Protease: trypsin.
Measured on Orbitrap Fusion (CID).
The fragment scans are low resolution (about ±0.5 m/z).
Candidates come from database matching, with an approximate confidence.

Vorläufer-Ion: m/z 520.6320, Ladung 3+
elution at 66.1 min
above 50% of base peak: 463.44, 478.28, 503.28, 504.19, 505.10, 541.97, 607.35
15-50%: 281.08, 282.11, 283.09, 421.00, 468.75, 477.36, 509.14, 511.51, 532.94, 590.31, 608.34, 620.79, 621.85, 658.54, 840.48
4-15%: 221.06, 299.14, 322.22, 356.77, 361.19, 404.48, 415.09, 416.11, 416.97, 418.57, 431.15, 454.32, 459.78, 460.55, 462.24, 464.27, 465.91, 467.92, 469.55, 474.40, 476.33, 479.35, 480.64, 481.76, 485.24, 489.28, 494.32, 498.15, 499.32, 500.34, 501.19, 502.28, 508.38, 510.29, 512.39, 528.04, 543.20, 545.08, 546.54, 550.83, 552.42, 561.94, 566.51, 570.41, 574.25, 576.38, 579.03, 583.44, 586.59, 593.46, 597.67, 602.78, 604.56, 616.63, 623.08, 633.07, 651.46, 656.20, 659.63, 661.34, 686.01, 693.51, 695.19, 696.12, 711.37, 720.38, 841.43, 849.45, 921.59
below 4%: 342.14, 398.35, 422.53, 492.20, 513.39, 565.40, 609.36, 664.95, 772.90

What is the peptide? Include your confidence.
GNGKIIQELEGVFR 99%

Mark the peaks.
478.28 (y4); 607.35 (y5); 541.97 (b10++); 477.36 (b9++); 421.00 (b8++); 590.31 (y5-NH3); 840.48 (b8); 468.75 (b9-NH3++ or b9-H2O++); 532.94 (b10-H2O++); 608.34 (y5 iso1); 479.35 (y4 iso1); 322.22 (y2); 695.19 (y12++); 583.44 (b6); 489.28 (y8++); 849.45 (y7); 841.43 (b8 iso1); 720.38 (y6); 711.37 (b7); 565.40 (b6-H2O)

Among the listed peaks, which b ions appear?
b6, b7, b8, b9 and b10.